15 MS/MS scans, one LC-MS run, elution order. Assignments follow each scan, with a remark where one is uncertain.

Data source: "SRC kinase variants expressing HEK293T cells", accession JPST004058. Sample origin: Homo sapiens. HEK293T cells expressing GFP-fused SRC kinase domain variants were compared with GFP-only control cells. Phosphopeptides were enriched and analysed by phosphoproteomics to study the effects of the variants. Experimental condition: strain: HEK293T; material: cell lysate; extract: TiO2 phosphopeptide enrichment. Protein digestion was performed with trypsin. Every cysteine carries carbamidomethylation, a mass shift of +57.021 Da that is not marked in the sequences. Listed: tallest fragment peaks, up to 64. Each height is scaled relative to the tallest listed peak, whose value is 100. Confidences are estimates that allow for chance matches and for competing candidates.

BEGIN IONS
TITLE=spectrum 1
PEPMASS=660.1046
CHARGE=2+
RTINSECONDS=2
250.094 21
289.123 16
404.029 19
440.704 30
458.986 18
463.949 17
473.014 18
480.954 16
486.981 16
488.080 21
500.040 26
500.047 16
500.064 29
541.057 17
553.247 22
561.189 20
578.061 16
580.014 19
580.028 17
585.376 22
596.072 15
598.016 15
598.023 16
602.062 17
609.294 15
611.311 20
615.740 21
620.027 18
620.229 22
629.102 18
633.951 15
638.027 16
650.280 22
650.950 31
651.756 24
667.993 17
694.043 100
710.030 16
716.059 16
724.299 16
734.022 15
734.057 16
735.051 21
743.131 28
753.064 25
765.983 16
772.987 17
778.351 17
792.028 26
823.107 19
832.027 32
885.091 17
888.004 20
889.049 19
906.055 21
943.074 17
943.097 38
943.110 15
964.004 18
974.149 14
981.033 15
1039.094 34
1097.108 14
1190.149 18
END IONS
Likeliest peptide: no peptide assigned

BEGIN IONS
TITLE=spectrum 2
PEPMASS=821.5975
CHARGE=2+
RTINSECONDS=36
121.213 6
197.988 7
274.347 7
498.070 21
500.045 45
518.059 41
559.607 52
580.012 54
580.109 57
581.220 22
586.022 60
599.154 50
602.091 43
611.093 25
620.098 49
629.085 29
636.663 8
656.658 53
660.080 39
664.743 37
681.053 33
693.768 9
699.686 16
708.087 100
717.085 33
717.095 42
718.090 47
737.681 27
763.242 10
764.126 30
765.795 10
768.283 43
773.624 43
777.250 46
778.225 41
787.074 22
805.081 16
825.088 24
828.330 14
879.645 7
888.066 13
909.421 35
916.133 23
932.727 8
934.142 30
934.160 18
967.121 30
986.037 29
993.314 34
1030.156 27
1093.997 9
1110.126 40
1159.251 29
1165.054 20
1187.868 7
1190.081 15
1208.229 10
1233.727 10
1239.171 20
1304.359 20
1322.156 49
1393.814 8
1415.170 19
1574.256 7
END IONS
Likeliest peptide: not identified

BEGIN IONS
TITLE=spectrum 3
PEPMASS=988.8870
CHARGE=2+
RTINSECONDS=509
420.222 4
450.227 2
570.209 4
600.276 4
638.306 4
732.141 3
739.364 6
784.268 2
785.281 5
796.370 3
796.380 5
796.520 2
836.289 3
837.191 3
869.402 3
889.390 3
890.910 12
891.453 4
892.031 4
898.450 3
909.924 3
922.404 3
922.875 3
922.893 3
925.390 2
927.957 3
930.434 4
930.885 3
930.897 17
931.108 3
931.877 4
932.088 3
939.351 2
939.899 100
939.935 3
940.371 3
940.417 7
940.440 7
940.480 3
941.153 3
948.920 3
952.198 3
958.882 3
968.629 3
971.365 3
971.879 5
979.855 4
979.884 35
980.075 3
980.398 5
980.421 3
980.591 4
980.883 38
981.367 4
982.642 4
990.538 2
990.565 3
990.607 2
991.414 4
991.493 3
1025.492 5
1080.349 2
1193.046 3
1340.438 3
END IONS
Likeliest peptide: S(ph)RTGSESS(ph)QTGTSTTSSR
Probability: 0.35
Lower-ranked matches: SRTGS(ph)ESS(ph)QTGTSTTSSR - 0.20; SRTGSES(ph)S(ph)QTGTSTTSSR - 0.10; SRT(ph)GSESS(ph)QTGTSTTSSR - 0.10; none of these - 0.25
Peak annotations (best match):
- 450.227: y4
- 600.276: b6-98
- 638.306: y6
- 739.364: y7
- 785.281: b7
- 796.380: y8
- 939.899: prec-98^2
- 979.884: prec-18^2
- 1025.492: y10
- 1080.349: b9

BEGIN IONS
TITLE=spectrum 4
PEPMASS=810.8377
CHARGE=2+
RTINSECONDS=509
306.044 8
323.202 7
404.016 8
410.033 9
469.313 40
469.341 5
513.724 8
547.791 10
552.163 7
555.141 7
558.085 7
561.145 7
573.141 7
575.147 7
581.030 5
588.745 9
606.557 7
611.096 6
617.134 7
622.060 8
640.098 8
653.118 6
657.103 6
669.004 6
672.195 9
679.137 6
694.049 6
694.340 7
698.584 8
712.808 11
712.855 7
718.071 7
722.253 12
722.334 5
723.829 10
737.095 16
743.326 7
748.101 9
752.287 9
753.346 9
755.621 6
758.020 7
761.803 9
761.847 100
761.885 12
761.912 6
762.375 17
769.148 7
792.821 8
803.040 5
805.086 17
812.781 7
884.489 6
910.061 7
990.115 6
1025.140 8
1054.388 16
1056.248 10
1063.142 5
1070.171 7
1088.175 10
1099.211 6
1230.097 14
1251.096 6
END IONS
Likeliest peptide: RAS(ph)EDTTSGS(ph)PPKK
Probability: 0.45
Lower-ranked matches: RAS(ph)EDTTS(ph)GSPPKK - 0.05; none of these - 0.50
Peak annotations (best match):
- 469.313: y4
- 722.253: b6-18
- 743.326: b7-98
- 761.847: prec-98^2
- 884.489: y9-98
- 1054.388: b10-98

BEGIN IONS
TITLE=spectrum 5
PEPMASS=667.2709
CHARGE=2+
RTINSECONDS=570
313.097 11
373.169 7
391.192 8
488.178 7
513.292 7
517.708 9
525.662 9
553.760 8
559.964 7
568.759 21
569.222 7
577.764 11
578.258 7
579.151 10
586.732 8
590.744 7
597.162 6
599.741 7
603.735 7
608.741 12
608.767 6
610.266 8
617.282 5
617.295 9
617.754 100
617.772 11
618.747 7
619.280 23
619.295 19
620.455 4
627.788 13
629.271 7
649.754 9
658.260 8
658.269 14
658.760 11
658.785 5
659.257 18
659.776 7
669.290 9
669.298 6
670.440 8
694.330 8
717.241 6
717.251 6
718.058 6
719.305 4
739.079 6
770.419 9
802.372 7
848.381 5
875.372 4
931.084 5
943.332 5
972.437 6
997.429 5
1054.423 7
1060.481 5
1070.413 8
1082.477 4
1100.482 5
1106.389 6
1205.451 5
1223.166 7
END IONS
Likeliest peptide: KEDTY(ph)PEESR
Probability: 0.65
Lower-ranked matches: KEDT(ph)YPEESR - 0.20
Peak annotations (best match):
- 373.169: b3
- 391.192: y3
- 617.295: y5
- 658.260: prec-18^2
- 658.760: prec-17^2
- 717.251: b5
- 943.332: b7
- 1205.451: y9

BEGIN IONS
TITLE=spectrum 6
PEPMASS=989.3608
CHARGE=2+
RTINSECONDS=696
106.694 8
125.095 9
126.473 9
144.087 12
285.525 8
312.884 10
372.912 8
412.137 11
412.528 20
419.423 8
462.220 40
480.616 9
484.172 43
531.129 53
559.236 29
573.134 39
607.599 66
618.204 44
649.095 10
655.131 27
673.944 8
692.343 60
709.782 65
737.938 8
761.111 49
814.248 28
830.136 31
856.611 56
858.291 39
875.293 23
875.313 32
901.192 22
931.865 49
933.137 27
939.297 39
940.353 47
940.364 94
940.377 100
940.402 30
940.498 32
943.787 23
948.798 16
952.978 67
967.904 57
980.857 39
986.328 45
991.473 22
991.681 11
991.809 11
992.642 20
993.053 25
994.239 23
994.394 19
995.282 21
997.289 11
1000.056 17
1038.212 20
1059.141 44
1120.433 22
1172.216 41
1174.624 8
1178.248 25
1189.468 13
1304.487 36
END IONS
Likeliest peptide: (pyro)-QNGSNDSDRYS(ph)DNEEGK
Probability: 0.30
Lower-ranked matches: (pyro)-QNGS(ph)NDSDRYSDNEEGK - 0.25; (pyro)-QNGSNDS(ph)DRYSDNEEGK - 0.20; (pyro)-QNGSNDSDRY(ph)SDNEEGK - 0.10
Peak annotations (best match):
- 462.220: y4
- 484.172: b5
- 559.236: y5-17
- 858.291: y7
- 940.353: b9-17
- 940.364: prec-98^2
- 980.857: prec-17^2
- 1120.433: b10
- 1189.468: b11-98
- 1304.487: b12-98

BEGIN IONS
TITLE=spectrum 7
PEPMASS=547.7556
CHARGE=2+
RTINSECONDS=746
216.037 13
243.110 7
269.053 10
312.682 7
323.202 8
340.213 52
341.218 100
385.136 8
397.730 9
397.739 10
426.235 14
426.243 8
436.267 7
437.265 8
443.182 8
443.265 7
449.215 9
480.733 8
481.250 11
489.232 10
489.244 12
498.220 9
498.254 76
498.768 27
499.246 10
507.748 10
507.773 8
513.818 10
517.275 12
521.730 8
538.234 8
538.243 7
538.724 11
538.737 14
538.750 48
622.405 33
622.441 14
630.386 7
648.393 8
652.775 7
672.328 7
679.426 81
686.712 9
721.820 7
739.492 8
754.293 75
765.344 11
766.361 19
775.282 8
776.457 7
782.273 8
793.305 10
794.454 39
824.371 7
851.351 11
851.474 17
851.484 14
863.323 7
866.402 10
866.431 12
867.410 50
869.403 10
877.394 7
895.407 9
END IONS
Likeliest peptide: no confident match

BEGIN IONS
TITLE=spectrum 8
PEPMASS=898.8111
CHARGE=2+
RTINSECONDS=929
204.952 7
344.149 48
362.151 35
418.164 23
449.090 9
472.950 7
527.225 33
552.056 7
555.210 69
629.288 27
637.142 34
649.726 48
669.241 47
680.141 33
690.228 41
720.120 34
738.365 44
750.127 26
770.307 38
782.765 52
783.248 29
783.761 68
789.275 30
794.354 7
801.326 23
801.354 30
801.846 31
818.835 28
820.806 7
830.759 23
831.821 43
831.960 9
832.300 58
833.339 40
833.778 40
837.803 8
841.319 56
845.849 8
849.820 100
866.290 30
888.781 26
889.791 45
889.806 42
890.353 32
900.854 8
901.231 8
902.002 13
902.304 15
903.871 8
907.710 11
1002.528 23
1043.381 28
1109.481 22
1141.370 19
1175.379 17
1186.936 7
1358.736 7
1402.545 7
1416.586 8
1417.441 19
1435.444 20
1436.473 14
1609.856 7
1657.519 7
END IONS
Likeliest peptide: DSSQHTKS(ph)S(ph)GEMEVD
Probability: 0.85
Lower-ranked matches: DSSQHT(ph)KS(ph)SGEMEVD - 0.10
Molecular formula: C63H103N19O36P2S | Precursor mass error: +3.8 ppm | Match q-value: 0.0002
Peak annotations (best match):
- 344.149: y3-18
- 362.151: y3
- 418.164: b4
- 527.225: a5
- 555.210: b5
- 669.241: b12-98^2
- 690.228: y11^2
- 782.765: b13^2
- 789.275: y13-17^2
- 832.300: b14^2
- 849.820: prec-98^2
- 889.806: prec-18^2
- 1043.381: y9-98
- 1141.370: y9
- 1175.379: b10
- 1417.441: b12-18
- 1435.444: b12

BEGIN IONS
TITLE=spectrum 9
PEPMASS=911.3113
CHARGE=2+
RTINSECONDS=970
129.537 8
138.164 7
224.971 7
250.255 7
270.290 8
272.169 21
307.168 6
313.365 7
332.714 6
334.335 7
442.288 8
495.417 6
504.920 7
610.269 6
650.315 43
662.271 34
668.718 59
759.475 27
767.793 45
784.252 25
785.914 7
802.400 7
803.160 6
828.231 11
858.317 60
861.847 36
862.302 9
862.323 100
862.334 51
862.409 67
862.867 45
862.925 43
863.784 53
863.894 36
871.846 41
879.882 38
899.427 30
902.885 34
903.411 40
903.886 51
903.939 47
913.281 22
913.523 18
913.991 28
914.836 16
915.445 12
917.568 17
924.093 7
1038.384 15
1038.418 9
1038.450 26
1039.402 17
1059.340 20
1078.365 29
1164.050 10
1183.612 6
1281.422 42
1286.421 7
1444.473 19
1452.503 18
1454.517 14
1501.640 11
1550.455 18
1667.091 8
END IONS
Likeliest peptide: GDQCCYS(ph)HS(ph)PPTPR
Probability: 0.30
Lower-ranked matches: GDQCCYSHS(ph)PPT(ph)PR - 0.20; GDQCCY(ph)SHS(ph)PPTPR - 0.05; none of these - 0.45
Peak annotations (best match):
- 272.169: y2
- 784.252: b6
- 862.323: prec-98^2
- 1038.384: y8
- 1550.455: b12

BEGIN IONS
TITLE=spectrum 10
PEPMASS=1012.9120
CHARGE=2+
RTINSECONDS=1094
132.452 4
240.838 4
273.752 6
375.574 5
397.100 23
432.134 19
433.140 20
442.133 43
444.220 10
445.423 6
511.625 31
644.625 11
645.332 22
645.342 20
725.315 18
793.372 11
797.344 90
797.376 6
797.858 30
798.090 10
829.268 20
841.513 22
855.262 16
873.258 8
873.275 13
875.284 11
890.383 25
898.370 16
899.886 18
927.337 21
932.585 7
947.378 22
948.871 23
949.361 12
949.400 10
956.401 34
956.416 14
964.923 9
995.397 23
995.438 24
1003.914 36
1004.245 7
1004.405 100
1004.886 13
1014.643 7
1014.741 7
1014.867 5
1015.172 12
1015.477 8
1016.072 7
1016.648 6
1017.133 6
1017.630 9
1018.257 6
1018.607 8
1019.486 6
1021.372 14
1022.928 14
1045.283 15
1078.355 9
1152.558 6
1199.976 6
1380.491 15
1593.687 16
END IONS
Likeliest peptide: NDSDPTY(ph)GQQGHPNTWK
Probability: 0.90
Molecular formula: C83H118N25O33P | Precursor mass error: +1.6 ppm
Peak annotations:
- 432.134: b4
- 442.133: internal PTY(ph)
- 645.332: y5
- 797.344: y13^2
- 855.262: b7-18
- 873.258: b7
- 898.370: y15^2
- 947.378: y16-17^2
- 1003.914: prec-18^2
- 1004.405: prec-17^2
- 1152.558: y10
- 1380.491: b12
- 1593.687: y13

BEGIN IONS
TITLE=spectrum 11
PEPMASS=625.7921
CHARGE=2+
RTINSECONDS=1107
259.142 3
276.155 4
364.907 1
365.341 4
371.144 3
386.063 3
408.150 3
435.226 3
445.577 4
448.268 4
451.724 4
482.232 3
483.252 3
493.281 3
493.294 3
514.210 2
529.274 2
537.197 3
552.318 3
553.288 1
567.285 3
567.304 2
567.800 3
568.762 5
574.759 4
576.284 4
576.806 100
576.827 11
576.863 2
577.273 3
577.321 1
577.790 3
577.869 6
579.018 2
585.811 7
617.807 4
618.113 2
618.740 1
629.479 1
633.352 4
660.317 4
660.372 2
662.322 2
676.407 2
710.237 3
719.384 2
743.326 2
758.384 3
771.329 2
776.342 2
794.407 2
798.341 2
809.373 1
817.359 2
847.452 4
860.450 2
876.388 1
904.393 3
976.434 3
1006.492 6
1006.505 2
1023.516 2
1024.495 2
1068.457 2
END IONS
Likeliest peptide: unidentified

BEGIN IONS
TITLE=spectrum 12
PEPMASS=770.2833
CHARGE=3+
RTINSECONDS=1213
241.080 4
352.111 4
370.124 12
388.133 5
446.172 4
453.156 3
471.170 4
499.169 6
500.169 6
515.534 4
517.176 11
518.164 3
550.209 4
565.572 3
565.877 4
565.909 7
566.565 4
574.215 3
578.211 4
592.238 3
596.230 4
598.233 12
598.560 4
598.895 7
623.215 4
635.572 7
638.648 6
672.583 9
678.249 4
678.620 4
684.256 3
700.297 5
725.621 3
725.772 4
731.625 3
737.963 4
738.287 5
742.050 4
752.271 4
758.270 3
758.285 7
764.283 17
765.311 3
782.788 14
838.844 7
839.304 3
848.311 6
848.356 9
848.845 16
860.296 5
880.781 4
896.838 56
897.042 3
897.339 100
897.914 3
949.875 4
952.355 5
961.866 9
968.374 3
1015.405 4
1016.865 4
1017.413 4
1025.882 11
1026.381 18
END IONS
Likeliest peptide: EEEEPMDTSSVTHT(ph)EHY(ph)K
Probability: 0.15
Lower-ranked matches: EEEEPMDTSSVT(ph)HTEHY(ph)K - 0.10; EEEEPMDTSS(ph)VTHTEHY(ph)K - 0.10; EEEEPMDTSS(ph)VTHT(ph)EHYK - 0.05; none of these - 0.60
Peak annotations (best match):
- 241.080: b2-18
- 370.124: b3-18
- 388.133: b3
- 499.169: b4-18
- 517.176: b4
- 596.230: b5-18
- 684.256: y16^3
- 764.283: prec-18^3
- 782.788: y12^2
- 839.304: y13-18^2
- 848.311: y13^2
- 860.296: b7
- 896.838: y14^2
- 897.339: y14^2 13C
- 952.355: y15-18^2
- 1016.865: y16-18^2
- 1025.882: y16^2
- 1026.381: y16^2 13C

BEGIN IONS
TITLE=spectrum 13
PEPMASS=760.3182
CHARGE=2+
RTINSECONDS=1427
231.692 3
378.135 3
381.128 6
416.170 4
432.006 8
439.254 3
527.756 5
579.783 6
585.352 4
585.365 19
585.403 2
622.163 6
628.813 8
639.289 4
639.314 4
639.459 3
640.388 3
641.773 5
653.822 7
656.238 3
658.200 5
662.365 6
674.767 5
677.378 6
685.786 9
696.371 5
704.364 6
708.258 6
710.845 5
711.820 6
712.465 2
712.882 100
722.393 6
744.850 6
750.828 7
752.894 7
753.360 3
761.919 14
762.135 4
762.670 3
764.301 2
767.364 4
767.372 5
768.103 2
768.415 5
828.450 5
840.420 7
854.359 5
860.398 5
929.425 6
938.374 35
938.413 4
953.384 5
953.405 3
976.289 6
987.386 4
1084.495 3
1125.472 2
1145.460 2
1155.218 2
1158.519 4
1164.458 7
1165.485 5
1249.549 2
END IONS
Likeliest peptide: S(ph)RGLLGEAGGS(ph)EAR
Probability: 0.30
Lower-ranked matches: none of these - 0.70
Peak annotations:
- 381.128: b3
- 656.238: y6
- 1145.460: b11

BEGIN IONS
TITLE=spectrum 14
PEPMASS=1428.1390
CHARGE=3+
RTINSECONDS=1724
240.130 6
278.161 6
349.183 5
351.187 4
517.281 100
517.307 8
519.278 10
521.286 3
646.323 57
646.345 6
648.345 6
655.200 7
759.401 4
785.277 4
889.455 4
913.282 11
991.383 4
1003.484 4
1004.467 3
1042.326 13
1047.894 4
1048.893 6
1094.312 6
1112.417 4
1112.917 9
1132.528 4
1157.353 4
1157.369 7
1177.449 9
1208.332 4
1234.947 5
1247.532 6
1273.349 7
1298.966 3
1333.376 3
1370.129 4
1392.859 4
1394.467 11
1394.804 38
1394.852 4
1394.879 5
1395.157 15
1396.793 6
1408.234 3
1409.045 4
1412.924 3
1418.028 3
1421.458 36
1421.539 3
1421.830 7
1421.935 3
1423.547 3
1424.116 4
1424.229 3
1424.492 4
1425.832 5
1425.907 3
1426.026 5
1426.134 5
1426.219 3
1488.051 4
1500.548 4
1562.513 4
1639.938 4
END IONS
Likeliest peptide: not identified

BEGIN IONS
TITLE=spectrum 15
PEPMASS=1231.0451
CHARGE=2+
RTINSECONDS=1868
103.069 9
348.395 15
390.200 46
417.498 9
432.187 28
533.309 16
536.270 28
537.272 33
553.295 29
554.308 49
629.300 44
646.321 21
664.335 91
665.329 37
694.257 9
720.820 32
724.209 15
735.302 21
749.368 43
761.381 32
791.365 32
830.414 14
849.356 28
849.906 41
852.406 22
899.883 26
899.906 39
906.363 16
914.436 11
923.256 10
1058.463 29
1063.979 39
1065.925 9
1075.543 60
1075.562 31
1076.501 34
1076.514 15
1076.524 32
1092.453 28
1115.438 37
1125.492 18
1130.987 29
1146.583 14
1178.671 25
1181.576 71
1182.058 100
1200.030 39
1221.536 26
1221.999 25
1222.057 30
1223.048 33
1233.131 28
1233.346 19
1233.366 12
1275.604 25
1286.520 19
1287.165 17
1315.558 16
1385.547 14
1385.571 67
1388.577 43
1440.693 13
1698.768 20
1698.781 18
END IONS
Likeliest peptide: unassigned